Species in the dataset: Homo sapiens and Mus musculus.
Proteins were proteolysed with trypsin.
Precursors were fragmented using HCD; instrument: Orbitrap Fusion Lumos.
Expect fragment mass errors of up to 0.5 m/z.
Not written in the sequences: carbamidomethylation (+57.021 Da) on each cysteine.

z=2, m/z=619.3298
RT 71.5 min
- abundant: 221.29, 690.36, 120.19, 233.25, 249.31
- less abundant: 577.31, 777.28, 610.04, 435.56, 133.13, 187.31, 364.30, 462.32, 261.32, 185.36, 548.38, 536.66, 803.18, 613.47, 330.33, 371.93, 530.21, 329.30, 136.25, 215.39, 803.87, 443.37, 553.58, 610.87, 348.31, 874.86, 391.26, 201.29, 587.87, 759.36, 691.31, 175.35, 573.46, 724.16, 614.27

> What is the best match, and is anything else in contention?
TFDALLDSLSR
Reliability: very likely, 90%
Alternative assignments: nothing close

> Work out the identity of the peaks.
221.29	a2
690.36	y6
120.19	F immonium
249.31	b2
577.31	y5
610.04	prec-H2O++
364.30	b3
462.32	y4
548.38	b5
530.21	b5-H2O
691.31	y6 isotope
175.35	y1